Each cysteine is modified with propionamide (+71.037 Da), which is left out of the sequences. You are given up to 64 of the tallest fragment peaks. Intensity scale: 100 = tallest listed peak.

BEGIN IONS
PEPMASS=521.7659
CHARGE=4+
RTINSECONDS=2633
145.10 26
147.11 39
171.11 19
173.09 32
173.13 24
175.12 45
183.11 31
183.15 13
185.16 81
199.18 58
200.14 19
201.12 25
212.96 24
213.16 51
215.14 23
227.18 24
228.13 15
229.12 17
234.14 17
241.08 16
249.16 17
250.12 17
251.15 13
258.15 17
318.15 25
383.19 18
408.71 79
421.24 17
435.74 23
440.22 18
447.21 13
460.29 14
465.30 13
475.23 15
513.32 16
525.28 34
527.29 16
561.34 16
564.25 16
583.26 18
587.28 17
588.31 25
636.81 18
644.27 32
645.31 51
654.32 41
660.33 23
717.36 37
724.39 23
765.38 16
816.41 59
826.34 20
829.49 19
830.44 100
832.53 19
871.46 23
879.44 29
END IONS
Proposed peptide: ATYIQTVEEGINTHTHAAK (high, 90%)
Chemical formula: C90H142N26O31
Calculated mass: 2083.0334 Da
Precursor error: +0.5 ppm
Matched intensity: 24%
Bond coverage: 7 of 18
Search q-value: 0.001
From protein: Supervillin (SVIL, O46385)
Interpreted peaks:
145.10: y3²⁺
147.11: y1
173.09: b2
200.14: y2-H2O
201.12: y2-NH3
318.15: b3-H2O
440.22: y8²⁺
525.28: y10²⁺
527.29: y5
645.31: y12-H2O²⁺
654.32: y12²⁺
660.33: b6-H2O
879.44: y8

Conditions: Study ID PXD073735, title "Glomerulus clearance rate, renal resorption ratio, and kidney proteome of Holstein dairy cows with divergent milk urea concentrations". The biological source of the sample is Bos taurus. Experimental condition: strain: German Holstein; material: kidney cortex and medulla; medium: total mixed ration, 15% crude protein. enzyme=trypsin. Measured on Q Exactive HF.